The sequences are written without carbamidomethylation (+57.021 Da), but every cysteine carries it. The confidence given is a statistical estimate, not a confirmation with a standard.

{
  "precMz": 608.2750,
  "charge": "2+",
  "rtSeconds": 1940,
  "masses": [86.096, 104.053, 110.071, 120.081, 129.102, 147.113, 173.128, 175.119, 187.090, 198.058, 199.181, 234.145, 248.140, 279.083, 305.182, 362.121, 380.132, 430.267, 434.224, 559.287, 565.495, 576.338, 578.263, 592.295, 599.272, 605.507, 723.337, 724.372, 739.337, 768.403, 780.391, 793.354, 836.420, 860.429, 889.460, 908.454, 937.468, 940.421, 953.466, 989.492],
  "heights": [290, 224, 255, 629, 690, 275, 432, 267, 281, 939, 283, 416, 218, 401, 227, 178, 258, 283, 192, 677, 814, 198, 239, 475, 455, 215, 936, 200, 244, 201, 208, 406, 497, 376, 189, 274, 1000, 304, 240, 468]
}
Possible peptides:
1) M[Oxidation]MTIMSAEASK (prob. 55%)
2) MM[Oxidation]TIMSAEASK (prob. 45%)
Localization is not certain.
Source protein: Small ribosomal subunit protein eS1 (RPS3A, A0A125YZM9)
Protein's organism: Toxoplasma gondii
Precursor neutral mass: 1214.535 Da
Ions assigned (top candidate): 937.468 (y9), 723.337 (y7), 129.102 (y1-H2O), 836.420 (y8), 592.295 (y6), 599.272 (precursor-H2O^2+), 234.145 (y2), 279.083 (b2), 86.096 (imm L/I), 147.113 (y1), 380.132 (b3), 305.182 (y3), 104.053 (imm M), 434.224 (y4), 362.121 (b3-H2O)

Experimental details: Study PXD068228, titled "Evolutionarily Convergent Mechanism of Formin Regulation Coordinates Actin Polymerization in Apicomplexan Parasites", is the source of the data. The analysed material came from Toxoplasma gondii ME49. The sample: strain: ME49; extract: in-gel tryptic digest. Protein cleavage by trypsin. The instrument used was Orbitrap Eclipse.